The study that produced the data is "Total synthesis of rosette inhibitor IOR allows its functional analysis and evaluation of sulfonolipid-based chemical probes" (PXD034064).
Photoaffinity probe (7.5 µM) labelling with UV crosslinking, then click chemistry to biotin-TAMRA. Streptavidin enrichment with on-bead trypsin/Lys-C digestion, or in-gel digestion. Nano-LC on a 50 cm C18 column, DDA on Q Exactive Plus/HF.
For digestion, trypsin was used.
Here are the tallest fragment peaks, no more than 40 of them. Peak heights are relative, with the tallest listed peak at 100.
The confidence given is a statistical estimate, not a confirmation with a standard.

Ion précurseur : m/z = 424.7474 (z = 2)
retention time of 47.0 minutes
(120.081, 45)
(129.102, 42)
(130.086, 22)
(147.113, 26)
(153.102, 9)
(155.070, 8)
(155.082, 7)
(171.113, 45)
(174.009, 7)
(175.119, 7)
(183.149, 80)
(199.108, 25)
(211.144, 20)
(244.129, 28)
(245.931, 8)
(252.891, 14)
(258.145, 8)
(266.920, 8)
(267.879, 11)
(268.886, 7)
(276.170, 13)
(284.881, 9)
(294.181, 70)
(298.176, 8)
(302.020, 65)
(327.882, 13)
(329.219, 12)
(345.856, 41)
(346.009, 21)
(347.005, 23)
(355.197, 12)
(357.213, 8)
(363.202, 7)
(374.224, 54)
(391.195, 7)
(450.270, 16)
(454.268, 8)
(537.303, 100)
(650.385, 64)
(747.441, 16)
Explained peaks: 147.113 y1, 294.181 y2, 450.270 y4, 537.303 y5, 650.385 y6, 747.441 y7, 374.224 y7^2, 199.108 b2, 129.102 y1-18, 130.086 y1-17, 276.170 y2-18, 171.113 a2, 183.149 internal PI-28, 211.144 internal PI, 244.129 internal SGV, 258.145 internal ISG, 298.176 internal PIS, 355.197 internal PISG, 357.213 internal ISGV, 391.195 internal SGVF, 454.268 internal PISGV, 120.081 imm F
Potential peptides:
#1 TPISGVFK: 0.99
PTMs: none; Formula: C40H65N9O11; Monoisotopic mass: 847.4804 Da; Precursor error: -0.1 ppm; Bonds covered: 6 of 7; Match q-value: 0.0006; From protein: Elongation factor 1 alpha long form (PTSG_02256, F2U1N5); Position in protein: 260-267; Protein's organism: Salpingoeca rosetta; Observed mass: 847.480 Da